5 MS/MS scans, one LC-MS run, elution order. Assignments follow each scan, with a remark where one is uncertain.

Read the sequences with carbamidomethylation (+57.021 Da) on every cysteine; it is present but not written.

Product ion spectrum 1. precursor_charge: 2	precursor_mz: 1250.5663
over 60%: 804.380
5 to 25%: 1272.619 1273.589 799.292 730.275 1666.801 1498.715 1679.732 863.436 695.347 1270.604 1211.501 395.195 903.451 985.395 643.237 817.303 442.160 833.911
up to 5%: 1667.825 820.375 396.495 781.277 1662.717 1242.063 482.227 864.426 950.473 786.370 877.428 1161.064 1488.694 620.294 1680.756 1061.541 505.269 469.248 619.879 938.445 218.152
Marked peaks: 218.152 y2, 395.195 internal PAPE, 442.160 b4-NH3, 469.248 internal PNSAV, 505.269 y5, 620.294 y6, 643.237 b6-NH3, 730.275 b7-NH3, 786.370 y8-H2O, 804.380 y8, 817.303 b8-NH3, 833.911 y17++, 877.428 y18++, 903.451 y9, 985.395 b10-NH3, 1211.501 b12-NH3, 1242.063 precursor-NH3++, 1272.619 y13, 1498.715 y15, 1666.801 y17, 1679.732 b17-NH3
Likeliest peptide: QENSSNSSPAPEPNSAVPSDGTEAK
Confidence: 0.90

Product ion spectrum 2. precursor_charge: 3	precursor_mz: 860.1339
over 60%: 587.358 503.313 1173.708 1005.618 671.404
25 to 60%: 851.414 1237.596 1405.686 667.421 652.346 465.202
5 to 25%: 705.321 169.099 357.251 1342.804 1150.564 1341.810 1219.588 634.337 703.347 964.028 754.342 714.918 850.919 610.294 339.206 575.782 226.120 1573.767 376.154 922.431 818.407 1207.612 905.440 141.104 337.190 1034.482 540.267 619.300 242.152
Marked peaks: 141.104 internal AP-CO, 169.099 internal AP, 226.120 internal PQ, 242.152 internal QI, 337.190 internal PAPA, 339.206 internal PQI, 357.251 y3, 503.313 y10++, 587.358 y12++, 634.337 b8-H2O, 652.346 b8, 667.421 y7, 671.404 y14++, 714.918 y15++, 964.028 y20++, 1005.618 y10, 1150.564 b13, 1173.708 y12, 1219.588 b14-H2O, 1237.596 b14, 1341.810 y14, 1342.804 y14 13C, 1405.686 b16, 1573.767 b18
Likeliest peptide: GAGLGPQAPDSQASPAPAPQIPAAAPLK
Confidence: 0.90

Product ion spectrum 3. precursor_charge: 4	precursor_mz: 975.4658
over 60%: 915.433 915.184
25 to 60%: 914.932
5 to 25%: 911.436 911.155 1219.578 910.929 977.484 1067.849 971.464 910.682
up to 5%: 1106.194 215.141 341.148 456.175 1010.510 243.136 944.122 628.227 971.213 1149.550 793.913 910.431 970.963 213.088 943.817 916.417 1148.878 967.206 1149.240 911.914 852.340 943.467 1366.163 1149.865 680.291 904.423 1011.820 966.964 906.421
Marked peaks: 215.141 a2, 243.136 b2, 680.291 b6-H2O, 793.913 y14++, 852.340 b8-H2O, 914.932 y33++++, 915.184 y33++++ 13C, 915.433 y33++++ 13C2, 970.963 precursor-H2O++++, 971.213 precursor-NH3++++, 971.464 precursor-NH3++++ 13C, 977.484 y26+++, 1010.510 y27+++, 1067.849 y29+++, 1106.194 y30+++, 1148.878 y31+++, 1219.578 y33+++
Likeliest peptide: ELPDQDGDVTVNFENSNGHMIPIGEESTREENVVK
Confidence: 0.60

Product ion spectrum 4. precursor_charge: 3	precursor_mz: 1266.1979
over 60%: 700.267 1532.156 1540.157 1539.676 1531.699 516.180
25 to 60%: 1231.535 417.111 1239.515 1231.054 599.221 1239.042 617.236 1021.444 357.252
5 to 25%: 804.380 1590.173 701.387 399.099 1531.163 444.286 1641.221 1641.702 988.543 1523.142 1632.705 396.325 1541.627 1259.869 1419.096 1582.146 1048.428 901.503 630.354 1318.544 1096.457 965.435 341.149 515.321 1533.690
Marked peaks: 357.252 y3, 444.286 y4, 515.321 y5, 630.354 y6, 701.387 y7, 901.503 y9, 965.435 y18++, 988.543 y10, 1231.054 y23++, 1318.544 b13-H2O, 1523.142 y29-NH3++, 1582.146 y30++, 1632.705 y31++
Likeliest peptide: CGSEVTTPENSSSPGMMDMHDDNSNQSSIADASPIK
Confidence: 0.90

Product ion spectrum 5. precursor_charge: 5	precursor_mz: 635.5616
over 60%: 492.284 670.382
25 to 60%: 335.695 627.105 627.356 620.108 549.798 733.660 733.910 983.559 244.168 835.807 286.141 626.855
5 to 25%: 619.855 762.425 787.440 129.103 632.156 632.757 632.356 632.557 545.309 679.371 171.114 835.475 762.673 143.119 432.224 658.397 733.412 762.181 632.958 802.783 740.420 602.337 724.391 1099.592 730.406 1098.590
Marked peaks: 129.103 y1-H2O, 244.168 y2, 335.695 y6++, 632.156 precursor-NH3^5, 632.356 precursor-NH3^5 13C, 632.557 precursor-NH3^5 13C2, 632.757 precursor-NH3^5 13C3, 670.382 y6, 679.371 b11++, 730.406 y19+++, 740.420 b18+++, 835.475 b20+++, 835.807 b20+++ 13C
Likeliest peptide: KWEKKWVTVGDTSLRIYKWVPVTEPK
Confidence: 0.60

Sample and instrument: Species sampled: Homo sapiens. Protease used: trypsin. Fragmentation | HCD.